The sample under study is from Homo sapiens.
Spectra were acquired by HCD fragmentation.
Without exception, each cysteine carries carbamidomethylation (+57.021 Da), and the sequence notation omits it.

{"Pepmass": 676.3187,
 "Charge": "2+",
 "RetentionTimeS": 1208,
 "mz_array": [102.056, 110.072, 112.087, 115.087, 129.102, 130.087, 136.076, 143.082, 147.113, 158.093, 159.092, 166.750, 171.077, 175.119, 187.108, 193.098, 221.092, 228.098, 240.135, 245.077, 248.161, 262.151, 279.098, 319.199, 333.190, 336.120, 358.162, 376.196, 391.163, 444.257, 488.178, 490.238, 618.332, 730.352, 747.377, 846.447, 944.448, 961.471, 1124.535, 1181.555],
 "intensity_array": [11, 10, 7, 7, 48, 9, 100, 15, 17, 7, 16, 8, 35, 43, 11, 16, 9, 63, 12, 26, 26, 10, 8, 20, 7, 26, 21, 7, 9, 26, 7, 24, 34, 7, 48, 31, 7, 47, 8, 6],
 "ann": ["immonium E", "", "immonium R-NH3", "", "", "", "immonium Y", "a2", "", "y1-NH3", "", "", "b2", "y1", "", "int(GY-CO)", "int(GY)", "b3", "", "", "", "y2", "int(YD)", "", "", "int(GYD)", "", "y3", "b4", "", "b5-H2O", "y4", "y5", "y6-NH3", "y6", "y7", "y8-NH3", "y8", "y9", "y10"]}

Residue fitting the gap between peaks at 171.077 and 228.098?
For a gap of 57.021, the match is glycine (G), with residue mass 57.021.

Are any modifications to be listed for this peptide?
Yes, it bears acetylation on the N-terminus.

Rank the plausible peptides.
- (ac)-AGGYDVEKNNSR | 99%

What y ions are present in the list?
y1, y2, y3, y4, y5, y6, y7, y8, y9 and y10.

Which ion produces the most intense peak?
m/z 136.076 is immonium Y: the immonium ion of tyrosine.

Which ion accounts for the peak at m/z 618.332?
That's y5 at m/z 618.332, in other words the last 5 residues (KNNSR), charge 1+.